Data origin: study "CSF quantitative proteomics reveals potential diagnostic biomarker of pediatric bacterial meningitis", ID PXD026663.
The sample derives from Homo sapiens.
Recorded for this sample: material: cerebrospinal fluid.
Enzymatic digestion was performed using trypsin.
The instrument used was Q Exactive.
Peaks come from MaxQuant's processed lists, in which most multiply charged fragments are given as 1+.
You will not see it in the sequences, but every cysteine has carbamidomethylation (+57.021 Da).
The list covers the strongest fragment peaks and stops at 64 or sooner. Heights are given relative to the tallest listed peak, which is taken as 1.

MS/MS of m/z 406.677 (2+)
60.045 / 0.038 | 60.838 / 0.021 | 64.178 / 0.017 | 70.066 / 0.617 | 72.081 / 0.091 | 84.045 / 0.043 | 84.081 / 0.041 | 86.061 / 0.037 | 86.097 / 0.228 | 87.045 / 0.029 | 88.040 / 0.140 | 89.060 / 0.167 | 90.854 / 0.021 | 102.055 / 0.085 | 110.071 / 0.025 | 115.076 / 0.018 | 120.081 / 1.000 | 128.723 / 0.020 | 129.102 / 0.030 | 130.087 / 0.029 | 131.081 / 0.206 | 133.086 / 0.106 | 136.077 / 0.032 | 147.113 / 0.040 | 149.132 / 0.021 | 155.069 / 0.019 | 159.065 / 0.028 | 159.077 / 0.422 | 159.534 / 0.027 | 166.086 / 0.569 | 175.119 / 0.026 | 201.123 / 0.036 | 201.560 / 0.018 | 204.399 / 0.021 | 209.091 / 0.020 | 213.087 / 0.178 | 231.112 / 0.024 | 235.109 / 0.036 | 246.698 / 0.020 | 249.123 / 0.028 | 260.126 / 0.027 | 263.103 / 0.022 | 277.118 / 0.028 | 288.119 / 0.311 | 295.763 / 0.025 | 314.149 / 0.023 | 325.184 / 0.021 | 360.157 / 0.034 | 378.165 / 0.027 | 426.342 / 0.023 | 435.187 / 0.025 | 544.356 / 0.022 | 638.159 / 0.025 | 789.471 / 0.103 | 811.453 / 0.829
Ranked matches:
- SAEFPDF [fair]
Precursor neutral mass: 811.339 Da
Ion assignments: 166.086 (y1), 378.165 (y3), 159.077 (b2), 288.119 (b3), 435.187 (b4), 263.103 (y2-H2O), 360.157 (y3-H2O), 60.045 (a1), 131.081 (a2), 260.126 (a3), 213.087 (internal-PD), 249.123 (internal-EF-CO), 277.118 (internal-EF), 70.066 (immonium P), 84.045 (immonium E-H2O), 88.040 (immonium D), 102.055 (immonium E), 120.081 (immonium F)